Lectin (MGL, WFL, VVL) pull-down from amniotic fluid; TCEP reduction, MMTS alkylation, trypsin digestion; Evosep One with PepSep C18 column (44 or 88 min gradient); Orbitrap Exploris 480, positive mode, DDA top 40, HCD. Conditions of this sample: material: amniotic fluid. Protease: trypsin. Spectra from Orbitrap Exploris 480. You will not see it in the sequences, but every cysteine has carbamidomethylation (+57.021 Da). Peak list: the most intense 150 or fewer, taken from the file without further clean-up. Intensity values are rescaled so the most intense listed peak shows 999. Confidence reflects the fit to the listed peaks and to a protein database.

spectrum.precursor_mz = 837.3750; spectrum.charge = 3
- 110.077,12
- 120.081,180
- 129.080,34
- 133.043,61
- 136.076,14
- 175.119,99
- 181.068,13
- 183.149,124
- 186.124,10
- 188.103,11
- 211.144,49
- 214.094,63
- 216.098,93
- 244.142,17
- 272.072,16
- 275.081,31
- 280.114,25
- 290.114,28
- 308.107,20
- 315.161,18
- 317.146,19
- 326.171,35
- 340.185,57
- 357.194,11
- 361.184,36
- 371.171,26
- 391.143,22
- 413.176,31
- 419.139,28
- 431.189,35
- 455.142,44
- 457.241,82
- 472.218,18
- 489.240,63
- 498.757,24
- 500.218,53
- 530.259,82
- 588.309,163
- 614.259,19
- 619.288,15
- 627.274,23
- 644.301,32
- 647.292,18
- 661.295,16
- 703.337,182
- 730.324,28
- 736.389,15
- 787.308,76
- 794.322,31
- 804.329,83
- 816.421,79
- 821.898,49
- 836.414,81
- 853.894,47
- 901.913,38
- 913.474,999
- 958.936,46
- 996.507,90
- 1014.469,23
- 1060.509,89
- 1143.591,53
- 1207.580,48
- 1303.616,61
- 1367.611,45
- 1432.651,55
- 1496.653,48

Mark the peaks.
175.12 → y1 +R
361.18 → y3 +AD
489.24 → y4 +Q
588.31 → y5 +V
703.34 → y6 +D
816.42 → y7 +L
913.47 → y8 +P
457.24 → y8 2+
1060.51 → y9 +M[Oxidation]
1207.58 → y10 +F
1367.61 → y11 +C
1496.65 → y12 +E
853.89 → y14 2+ +PI
216.10 → b2 +TN
317.15 → b3 +T
431.19 → b4 +N
530.26 → b5 +V
644.30 → b6 +N
804.33 → b7 +C
1014.47 → b9 +PI
472.22 → y4-NH3
996.51 → y9-CH4SO
1303.62 → y11-CH4SO
1432.65 → y12-CH4SO
821.90 → y14-CH4SO 2+
413.18 → b4-H2O
627.27 → b6-NH3
787.31 → b7-NH3
188.10 → a2
183.15 → internal-PI-CO
211.14 → internal-PI
275.08 → internal-NC
280.11 → internal-CF-CO
308.11 → internal-CF
326.17 → internal-PLD
340.19 → internal-PIE
455.14 → internal-CFM[Oxidation]
500.22 → internal-CPIE
794.32 → internal-PIECFM[Oxidation]
120.08 → immonium F
133.04 → immonium C(cam)

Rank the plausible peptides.
TNTNVNCPIECFM[Oxidation]PLDVQADR - 0.99

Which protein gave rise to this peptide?
Fibronectin (FN1, P02751), residues 2452 to 2472.

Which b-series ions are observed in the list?
b2, b3, b4, b5, b6, b7 and b9.